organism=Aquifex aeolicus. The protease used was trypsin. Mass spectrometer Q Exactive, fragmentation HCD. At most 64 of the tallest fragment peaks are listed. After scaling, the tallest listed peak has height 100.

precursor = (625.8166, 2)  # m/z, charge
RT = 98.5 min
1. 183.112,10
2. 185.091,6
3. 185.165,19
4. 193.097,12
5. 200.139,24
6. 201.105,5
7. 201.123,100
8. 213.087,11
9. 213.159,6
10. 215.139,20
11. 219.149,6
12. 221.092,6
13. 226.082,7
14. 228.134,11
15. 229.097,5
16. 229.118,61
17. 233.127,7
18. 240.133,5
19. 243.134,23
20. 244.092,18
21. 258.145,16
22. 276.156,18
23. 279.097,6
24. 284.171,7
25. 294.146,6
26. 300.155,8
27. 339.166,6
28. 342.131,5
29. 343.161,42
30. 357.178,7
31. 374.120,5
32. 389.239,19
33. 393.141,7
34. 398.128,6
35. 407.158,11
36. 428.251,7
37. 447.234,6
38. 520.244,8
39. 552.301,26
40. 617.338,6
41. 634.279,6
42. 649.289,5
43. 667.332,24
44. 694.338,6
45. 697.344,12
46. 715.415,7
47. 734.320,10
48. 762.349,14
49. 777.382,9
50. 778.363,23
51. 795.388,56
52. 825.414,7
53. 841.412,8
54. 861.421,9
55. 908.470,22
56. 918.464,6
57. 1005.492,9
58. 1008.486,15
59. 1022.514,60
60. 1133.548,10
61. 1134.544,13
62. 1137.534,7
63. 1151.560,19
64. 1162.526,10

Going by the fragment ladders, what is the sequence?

Precursor (2+) at m/z 625.8166: neutral mass 1249.619 Da.

y ions read from the C-terminal end; the starting point is water plus a proton (19.018):
y2 276.156: +257.138 = a gap (could be E + K, or R + T, in either order)
y3 389.239: +113.083 = L/I
y4 552.301: +163.062 = Y
y5 667.332: +115.031 = D
y6 795.388: +128.056 = Q
y7 908.470: +113.082 = L/I
y8 1022.514: +114.044 = N
y9 1151.560: +129.046 = E
What remains between the final y ion and the whole peptide (MH+)? 99.07 = V

b series, read from the N-terminus, beginning at a proton (1.007):
b2 229.118: +228.111 = a gap (could be D + L/I, or E + V, or M + P, in either order)
b3 343.161: +114.043 = N

Putting the steps together: VENLQDYL[257.138 Da]. This is not a full sequence. L = Leu or Ile.

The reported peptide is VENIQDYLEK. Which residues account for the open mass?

- EK: calculated 257.138, observed 257.138
Calculated mass 1249.619 Da; observed 1249.619 Da.

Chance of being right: 99%
Explained peaks: a2 201.12; b2 229.12; y8 1022.51; y6 795.39; b3 343.16; y4 552.30; y5 667.33; internal NI-CO 200.14; y6-NH3 778.36; internal LE 243.13; y7 908.47; internal LE-CO 215.14; y9 1151.56; y3 389.24; y2 276.16; internal EN 244.09; y2-H2O 258.15; y9-NH3 1134.54; internal NI 228.13; internal QDY 407.16; y9-H2O 1133.55; y6-H2O 777.38; y8-NH3 1005.49; internal EN-H2O 226.08; internal ENI 357.18; internal ENI-H2O 339.17; internal DY 279.10